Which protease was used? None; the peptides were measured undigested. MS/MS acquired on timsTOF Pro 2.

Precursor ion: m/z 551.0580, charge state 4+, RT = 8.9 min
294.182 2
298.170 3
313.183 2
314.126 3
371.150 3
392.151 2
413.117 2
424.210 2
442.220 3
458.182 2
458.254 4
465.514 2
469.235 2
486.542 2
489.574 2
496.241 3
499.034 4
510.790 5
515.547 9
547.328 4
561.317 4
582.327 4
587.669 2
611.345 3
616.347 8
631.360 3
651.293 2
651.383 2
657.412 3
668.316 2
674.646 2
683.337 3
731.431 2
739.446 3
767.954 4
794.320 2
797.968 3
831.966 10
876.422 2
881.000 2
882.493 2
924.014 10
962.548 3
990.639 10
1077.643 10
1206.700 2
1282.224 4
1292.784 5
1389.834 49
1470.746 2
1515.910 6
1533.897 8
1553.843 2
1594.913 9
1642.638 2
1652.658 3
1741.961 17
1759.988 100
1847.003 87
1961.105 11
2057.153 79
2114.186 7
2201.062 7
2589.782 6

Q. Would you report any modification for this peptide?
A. No reportable modification.

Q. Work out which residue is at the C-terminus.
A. F (phenylalanine).

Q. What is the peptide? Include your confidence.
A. {"SGPLSPEGSPSKSPSKKKKKF": "confident"}

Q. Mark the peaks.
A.
294.182 → y2
298.170 → int(PLS)
313.183 → int(PSK)
314.126 → int(SPE)
371.150 → int(SPEG)
424.210 → b5-18
442.220 → b5
616.347 → y17^3+
668.316 → b7
831.966 → y15^2+
924.014 → y17^2+
990.639 → y8
1077.643 → y9
1292.784 → y11
1389.834 → y12
1515.910 → y14-18
1533.897 → y14
1741.961 → y16-18
1759.988 → y16
1847.003 → y17
2057.153 → y19
2114.186 → y20

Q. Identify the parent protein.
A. Beta-adducin (Add2, Q05764), residues 688 to 708.

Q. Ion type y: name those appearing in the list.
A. y2, y8, y9, y11, y12, y14, y15, y16, y17, y19 and y20.

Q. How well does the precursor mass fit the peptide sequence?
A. The calculated m/z comes out at 551.0627, for an error of -8.5 ppm.